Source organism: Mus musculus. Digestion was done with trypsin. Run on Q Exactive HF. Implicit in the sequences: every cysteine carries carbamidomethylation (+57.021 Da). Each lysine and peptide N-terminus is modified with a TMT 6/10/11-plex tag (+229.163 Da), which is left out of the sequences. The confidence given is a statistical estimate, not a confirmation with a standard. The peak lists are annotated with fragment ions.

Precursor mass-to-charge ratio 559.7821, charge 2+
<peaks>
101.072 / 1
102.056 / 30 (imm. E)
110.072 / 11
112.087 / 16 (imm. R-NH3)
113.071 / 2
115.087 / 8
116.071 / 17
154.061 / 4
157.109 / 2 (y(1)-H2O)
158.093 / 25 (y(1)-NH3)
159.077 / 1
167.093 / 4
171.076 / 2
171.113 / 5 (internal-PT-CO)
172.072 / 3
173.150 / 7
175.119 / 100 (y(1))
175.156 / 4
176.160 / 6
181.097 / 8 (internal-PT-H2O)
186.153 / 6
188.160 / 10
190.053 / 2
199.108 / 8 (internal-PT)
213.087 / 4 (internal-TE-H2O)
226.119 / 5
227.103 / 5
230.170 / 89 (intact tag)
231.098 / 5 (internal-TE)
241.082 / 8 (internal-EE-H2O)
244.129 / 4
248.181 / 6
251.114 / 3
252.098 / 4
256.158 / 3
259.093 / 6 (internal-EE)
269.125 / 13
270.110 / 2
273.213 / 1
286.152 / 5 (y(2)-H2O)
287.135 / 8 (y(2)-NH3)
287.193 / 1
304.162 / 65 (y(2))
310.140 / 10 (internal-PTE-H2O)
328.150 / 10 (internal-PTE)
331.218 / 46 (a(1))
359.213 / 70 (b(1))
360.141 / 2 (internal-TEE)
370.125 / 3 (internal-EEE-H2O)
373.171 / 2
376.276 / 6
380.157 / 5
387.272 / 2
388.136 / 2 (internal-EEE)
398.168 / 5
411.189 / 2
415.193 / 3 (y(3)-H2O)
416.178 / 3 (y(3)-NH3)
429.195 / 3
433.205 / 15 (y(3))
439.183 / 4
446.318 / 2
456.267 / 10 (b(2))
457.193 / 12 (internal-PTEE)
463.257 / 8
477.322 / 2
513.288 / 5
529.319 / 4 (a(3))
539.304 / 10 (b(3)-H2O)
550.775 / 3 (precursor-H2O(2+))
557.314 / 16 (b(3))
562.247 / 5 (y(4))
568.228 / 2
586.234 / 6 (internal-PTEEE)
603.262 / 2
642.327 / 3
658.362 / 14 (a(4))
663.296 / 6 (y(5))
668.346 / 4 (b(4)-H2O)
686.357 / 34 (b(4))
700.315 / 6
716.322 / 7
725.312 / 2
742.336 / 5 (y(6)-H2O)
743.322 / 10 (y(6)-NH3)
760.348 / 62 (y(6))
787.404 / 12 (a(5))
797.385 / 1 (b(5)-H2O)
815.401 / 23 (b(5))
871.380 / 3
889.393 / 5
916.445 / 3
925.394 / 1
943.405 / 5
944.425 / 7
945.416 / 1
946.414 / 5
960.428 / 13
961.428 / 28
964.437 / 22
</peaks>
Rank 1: EPTEEER
Confidence in the match: 99%
Mods: only the fixed ones; Mass error: +3.8 ppm; Share of listed intensity explained: 73%; Bond coverage: 6 of 6; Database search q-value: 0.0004; Precursor neutral mass: 1117.550 Da; Residues whose order the peaks leave open: none